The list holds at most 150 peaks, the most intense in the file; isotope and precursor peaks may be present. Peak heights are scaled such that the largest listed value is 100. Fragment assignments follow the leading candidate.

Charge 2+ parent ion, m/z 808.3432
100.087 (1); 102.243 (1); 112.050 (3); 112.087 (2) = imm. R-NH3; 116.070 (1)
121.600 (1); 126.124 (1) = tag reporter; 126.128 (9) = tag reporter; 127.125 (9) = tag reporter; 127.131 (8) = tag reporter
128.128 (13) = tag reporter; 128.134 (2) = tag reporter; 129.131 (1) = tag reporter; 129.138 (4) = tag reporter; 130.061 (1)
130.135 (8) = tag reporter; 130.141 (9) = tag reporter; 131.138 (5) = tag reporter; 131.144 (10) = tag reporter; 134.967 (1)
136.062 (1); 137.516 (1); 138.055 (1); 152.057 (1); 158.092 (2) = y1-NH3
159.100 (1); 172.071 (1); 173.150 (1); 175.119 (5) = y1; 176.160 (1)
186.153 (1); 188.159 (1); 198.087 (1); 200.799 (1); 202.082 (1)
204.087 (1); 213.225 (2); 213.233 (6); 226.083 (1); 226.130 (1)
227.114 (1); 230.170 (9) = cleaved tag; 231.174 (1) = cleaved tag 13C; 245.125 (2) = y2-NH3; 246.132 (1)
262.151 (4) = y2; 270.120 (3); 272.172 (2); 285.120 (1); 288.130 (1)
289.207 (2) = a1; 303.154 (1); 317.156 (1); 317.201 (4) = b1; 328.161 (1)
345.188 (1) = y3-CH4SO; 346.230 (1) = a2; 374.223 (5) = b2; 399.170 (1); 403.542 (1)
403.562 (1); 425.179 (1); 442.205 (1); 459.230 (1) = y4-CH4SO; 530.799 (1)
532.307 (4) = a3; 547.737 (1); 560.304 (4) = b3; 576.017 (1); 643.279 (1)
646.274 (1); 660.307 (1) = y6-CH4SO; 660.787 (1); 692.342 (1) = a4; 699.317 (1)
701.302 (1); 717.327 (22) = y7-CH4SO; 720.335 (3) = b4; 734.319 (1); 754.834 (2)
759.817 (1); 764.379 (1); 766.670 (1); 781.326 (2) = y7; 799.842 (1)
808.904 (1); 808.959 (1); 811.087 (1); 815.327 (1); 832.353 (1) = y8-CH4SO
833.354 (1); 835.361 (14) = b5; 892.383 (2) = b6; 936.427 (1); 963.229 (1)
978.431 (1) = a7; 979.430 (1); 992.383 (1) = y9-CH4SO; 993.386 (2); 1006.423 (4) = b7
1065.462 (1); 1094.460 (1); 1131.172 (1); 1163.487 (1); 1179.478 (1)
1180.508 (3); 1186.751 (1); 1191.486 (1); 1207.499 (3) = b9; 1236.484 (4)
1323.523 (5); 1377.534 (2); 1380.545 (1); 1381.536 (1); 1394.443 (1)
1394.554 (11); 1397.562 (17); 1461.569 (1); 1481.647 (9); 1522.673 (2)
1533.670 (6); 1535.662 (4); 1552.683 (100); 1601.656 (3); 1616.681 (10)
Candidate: (+229.16)-SGWC(+57.02)DGNSNM(+15.99)SR 99%
Modified residues: a TMT 6/10/11-plex tag on the N-terminus, carbamidomethylation on C4 and oxidation on M10 | Calculated mass: 1614.6718 Da | Share of listed intensity explained: 44% | Protein: Plakophilin-1 (PKP1, Q13835) | Protein positions: 384-395

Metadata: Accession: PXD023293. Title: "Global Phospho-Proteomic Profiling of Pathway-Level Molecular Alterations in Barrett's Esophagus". The sample was taken from Homo sapiens. The peptides result from digestion with trypsin. Run on Q Exactive HF-X. Where isotope peaks gave a fragment's charge, it was converted to its singly charged m/z.